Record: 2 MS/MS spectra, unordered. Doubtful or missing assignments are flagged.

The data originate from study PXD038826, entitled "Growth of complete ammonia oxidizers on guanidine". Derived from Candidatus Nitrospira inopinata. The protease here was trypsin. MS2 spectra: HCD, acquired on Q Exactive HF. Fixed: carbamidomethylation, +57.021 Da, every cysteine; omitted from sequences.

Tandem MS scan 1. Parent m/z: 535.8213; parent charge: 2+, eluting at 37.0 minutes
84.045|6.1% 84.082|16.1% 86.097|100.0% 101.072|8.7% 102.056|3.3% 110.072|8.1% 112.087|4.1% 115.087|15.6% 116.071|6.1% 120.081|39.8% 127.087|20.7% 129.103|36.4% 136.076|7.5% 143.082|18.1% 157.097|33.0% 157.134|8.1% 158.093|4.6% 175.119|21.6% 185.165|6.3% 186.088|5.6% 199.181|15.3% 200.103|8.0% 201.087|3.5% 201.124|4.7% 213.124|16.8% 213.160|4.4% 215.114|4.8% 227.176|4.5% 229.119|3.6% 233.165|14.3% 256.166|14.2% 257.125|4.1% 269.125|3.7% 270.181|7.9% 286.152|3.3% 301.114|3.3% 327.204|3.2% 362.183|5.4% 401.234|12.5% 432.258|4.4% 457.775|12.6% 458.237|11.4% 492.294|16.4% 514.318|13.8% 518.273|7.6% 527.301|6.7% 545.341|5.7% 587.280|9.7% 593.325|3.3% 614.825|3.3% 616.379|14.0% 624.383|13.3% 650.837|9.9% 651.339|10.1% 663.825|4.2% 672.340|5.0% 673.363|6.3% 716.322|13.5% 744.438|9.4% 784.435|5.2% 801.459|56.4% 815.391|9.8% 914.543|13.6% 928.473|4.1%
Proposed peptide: (carb)-LIGQALREK
Estimated confidence: likely
Measured neutral mass: 1069.628 Da
Assigned peaks: 84.045 (E-18 immonium), 84.082 (K-17 immonium), 86.097 (L/I immonium), 101.072 (Q immonium), 102.056 (E immonium), 112.087 (R-17 immonium), 129.103 (a1), 157.097 (b1), 158.093 (int(GQ-28)), 186.088 (int(GQ)), 200.103 (int(QA)), 257.125 (int(GQA)), 270.181 (b2), 286.152 (int(RE)), 327.204 (b3), 401.234 (y7^2), 432.258 (y3), 457.775 (y8^2), 545.341 (y4), 616.379 (y5), 744.438 (y6), 784.435 (y7-17), 801.459 (y7), 914.543 (y8)

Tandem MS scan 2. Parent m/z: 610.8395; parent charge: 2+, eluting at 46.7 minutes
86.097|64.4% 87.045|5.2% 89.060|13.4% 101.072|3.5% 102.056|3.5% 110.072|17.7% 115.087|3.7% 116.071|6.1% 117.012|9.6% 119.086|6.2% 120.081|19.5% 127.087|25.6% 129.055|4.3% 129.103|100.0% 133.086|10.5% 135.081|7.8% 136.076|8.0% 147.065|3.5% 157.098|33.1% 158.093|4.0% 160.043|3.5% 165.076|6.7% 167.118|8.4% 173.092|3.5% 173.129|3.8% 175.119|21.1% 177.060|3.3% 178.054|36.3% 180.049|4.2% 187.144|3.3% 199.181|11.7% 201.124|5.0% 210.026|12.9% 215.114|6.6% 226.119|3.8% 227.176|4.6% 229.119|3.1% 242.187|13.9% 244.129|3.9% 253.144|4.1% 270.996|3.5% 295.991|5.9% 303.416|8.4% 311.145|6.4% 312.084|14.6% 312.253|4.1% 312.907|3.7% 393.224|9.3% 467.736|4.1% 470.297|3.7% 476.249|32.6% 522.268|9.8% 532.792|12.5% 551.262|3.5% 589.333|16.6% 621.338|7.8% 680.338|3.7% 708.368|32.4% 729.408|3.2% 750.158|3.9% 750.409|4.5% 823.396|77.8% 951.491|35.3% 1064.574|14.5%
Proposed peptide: (carb)-ILKDSVEAFR
Estimated confidence: very likely
PTMs: carbamylation on the N-terminus
Precursor error: +6.8 ppm
Protein: aldehyde dehydrogenase (NAD(+)) (NITINOP_2690, A0A0S4KWV5)
Location: 61-70
Measured neutral mass: 1219.664 Da
Assigned peaks: 86.097 (L/I immonium), 102.056 (E immonium), 120.081 (F immonium), 129.103 (a1), 157.098 (b1), 158.093 (y1-17), 175.119 (y1), 201.124 (int(VE-28)), 229.119 (int(VE)), 242.187 (a2), 244.129 (int(KD)), 393.224 (y3), 467.736 (y8-17^2), 476.249 (y8^2), 522.268 (y4), 532.792 (y9^2), 621.338 (y5), 708.368 (y6), 823.396 (y7), 951.491 (y8), 1064.574 (y9)